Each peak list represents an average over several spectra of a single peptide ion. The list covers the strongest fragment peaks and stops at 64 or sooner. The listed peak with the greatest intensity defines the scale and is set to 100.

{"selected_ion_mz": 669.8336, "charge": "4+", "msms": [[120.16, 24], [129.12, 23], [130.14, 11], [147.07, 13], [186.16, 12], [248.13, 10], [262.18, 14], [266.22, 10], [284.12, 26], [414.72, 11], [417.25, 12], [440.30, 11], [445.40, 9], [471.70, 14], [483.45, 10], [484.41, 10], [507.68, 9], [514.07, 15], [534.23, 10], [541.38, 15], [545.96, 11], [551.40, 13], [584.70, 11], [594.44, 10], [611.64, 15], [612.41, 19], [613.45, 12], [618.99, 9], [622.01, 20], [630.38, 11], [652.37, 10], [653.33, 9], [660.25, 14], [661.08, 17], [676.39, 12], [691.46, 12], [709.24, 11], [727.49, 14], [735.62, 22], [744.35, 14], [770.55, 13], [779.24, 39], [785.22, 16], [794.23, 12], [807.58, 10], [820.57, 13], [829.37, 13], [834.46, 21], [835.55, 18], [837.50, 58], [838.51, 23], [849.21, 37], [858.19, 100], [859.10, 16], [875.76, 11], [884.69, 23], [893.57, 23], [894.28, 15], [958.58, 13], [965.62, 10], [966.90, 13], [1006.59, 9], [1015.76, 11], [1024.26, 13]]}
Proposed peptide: GSSGQNVNFAGTSTQQFKPQQSIHK (confidence 0.99)
Formula: C114H178N36O39; Theoretical neutral mass: 2675.3052 Da
Peak annotations: 120.16 Imm-F, 129.12 y1-H2O, 147.07 y1, 266.22 y2-H2O or b6++, 284.12 y2, 417.25 b5, 483.45 y8++, 484.41 y4, 612.41 y5, 630.38 b7, 735.62 y12++, 744.35 b8, 779.24 y13++, 829.37 y14++, 837.50 y7, 838.51 y7 M+1, 849.21 y15-H2O++, 858.19 y15++, 893.57 y16++, 965.62 y8, 1024.26 y18++ or b20-H2O++

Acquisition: Derived from Zea mays. Fragmentation | HCD. Fragment m/z values are accurate only to about 0.5.